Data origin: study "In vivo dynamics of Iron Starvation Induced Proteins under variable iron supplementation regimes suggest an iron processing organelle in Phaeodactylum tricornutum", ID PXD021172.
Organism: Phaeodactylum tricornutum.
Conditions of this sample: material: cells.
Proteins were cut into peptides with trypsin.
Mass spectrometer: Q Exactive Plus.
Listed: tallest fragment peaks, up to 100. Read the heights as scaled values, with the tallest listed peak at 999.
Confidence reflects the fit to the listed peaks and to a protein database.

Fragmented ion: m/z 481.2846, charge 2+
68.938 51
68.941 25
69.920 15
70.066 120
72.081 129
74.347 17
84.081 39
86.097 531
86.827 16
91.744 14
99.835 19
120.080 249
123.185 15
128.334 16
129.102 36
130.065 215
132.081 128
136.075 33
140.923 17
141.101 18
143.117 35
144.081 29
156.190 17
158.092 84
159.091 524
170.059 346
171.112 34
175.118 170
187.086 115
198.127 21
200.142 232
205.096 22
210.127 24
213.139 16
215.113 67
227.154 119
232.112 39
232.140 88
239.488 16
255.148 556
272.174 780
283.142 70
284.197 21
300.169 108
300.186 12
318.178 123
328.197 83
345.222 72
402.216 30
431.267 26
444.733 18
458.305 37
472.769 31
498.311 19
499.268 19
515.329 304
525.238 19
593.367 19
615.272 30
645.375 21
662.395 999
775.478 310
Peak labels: immonium L/I = 86.097; immonium F = 120.080; int(GL-CO) = 143.117; y1-NH3 = 158.092; immonium W = 159.091; int(GL) = 171.112; y1 = 175.118; int(FG) = 205.096; y2-NH3 = 215.113; y2 = 232.140; a2 = 272.174; int(GLL) = 284.197; b2 = 300.169; int(LFG) = 318.178; y3-NH3 = 328.197; y3 = 345.222; y4 = 458.305; precursor-NH3++ = 472.769; y5 = 515.329; y6 = 662.395; y7 = 775.478
Putative peptide: WLFGLLGR - 0.99
Mass error: +0.1 ppm | Share of listed intensity explained: 63% | Backbone bonds with an ion: 7 of 7 | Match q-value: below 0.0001 | Protein match: Amino acid transporter transmembrane domain-containing protein (PTTT1_LOCUS54310, A0A8J9XAL2) | Location: 392-399 | Precursor neutral mass: 960.555 Da | Stretches of unproven order: none